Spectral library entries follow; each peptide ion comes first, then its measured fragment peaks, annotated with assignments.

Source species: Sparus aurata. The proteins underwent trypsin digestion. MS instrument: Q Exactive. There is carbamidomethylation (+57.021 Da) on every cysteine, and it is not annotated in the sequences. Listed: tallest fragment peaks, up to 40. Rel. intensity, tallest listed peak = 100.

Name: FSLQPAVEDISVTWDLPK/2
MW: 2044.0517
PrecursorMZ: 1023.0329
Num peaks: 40
141.102 11 int(PA-28)
169.097 29 int(PA)
173.128 19 int(SL-28)
201.123 19 int(SL)
207.112 19 a(2)
217.097 23 b(2)-18
235.107 44 b(2)
242.149 44 int(LQ)
244.165 36 y(2)
268.165 18 int(PAV)
329.181 15 int(SLQ)
330.181 57 b(3)-18
348.191 14 b(3)
351.201 15
357.249 15 y(3)
365.218 39
397.208 13 int(PAVE)
403.161 12 int(TWD)
472.275 11 y(4)
476.249 16 b(4)
494.223 11
512.235 30 int(PAVED)
625.319 16 int(PAVEDI)
658.354 13 y(5)
680.324 14
759.402 35 y(6)
785.408 14 y(14)(2+)
840.433 14 y(15)-18(2+)
858.469 12 y(7)
945.503 46 y(8)
1058.586 23 y(9)
1173.617 19 y(10)
1213.562 26
1289.645 16
1302.660 39 y(11)
1327.659 11
1388.711 11
1401.722 17 y(12)
1472.760 11 y(13)
1569.810 100 y(14)
Conf.: 99%

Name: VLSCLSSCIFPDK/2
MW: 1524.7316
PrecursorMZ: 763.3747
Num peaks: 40
105.066 25
118.958 12
133.043 15 immonium C(cam)
141.823 12
144.321 16
147.113 28 y(1)
171.113 17
185.092 20
185.165 53 a(2)
187.144 14
199.108 17
201.123 50 int(LS)
213.160 39 b(2)
229.118 19
248.070 25 int(SC)
306.000 14
359.192 100 y(3)
372.680 12
374.355 17
441.992 19
449.192 12
491.614 13
506.260 29 y(4)
526.202 21
539.751 15
634.853 15
656.096 14
708.006 14
761.412 33
784.399 13
789.330 15
789.418 12
851.374 14
866.408 29 y(7)
887.469 43
953.435 61 y(8)
960.514 19
961.517 33
1066.510 18 y(9)
1313.581 46 y(11)
Conf.: 99%

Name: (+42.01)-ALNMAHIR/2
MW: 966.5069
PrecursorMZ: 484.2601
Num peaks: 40
70.065 23
72.081 30
84.045 6
84.081 15
86.097 100 immonium L/I
87.055 4 immonium N
88.039 3
102.055 6
104.053 9 immonium M
110.071 8 immonium H
114.055 3 b(1)
120.080 13
129.102 14
130.086 9
136.075 8
143.117 4
147.112 11
155.081 6
155.117 10
175.118 11 y(1)
185.164 4
200.138 4 int(LN-28)
201.122 3
203.120 9
227.138 7 b(2)
228.133 9 int(LN)
231.115 6
260.195 3
288.201 4 y(2)
341.180 4 b(3)
371.193 3 y(6)(2+)
425.260 6 y(3)
427.735 3 y(7)(2+)
458.270 5
496.296 10 y(4)
621.332 3
622.335 3
627.335 8 y(5)
735.418 6
741.378 10 y(6)
Conf.: 99%